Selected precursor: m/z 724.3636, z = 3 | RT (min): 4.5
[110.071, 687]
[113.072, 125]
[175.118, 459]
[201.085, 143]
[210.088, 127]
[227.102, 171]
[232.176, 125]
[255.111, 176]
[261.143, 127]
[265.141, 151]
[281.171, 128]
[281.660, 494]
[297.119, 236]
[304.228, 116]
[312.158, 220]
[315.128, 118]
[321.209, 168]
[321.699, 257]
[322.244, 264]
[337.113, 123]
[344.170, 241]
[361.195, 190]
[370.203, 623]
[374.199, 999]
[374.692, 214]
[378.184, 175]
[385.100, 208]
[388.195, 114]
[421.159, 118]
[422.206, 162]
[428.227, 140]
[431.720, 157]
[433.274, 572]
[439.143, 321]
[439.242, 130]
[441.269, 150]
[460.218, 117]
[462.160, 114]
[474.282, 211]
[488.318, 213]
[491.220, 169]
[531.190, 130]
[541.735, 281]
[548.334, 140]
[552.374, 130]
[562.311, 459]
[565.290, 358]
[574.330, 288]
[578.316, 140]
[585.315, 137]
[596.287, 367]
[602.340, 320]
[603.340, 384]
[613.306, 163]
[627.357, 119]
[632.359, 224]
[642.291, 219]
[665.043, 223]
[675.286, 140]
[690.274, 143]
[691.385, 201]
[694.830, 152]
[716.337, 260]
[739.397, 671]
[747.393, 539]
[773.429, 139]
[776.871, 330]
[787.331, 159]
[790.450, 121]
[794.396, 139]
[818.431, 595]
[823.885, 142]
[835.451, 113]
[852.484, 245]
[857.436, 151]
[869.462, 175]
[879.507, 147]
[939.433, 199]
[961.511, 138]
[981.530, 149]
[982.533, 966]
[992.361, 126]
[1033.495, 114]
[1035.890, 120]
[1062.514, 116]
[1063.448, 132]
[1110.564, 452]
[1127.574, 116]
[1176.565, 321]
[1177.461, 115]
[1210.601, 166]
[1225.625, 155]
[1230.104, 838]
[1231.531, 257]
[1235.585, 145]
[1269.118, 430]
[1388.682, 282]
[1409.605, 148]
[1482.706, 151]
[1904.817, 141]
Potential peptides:
1. (+304.21)-QEQGAENEELHQLWR (0.99)
Mods: a TMTpro tag on the N-terminus | Formula: C87[13C]7H144N26[15N]2O31 | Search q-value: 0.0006 | Precursor neutral mass: 2170.069 Da
Fragment matches: 110.071 immonium H, 175.118 y1, 297.119 EQG-H2O internal, 315.128 EQG internal, 344.170 y2-NH3, 361.195 y2, 370.203 y5++, 428.227 QLW internal, 433.274 b1, 474.282 y3, 562.311 b2, 565.290 HQLW internal, 585.315 y4-NH3, 602.340 y4, 739.397 y5, 747.393 b4, 776.871 b11-NH3++, 818.431 b5, 835.451 y6-NH3, 852.484 y6, 981.530 y7, 1110.564 y8

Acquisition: This sample is of Homo sapiens origin. Conditions of this sample: run type: fraction series; material: spinal cord tissue; extract: high-pH reversed-phase peptide fraction; fraction: 43. Proteins were cut into peptides with trypsin. MS2 spectra: HCD, acquired on Orbitrap Astral.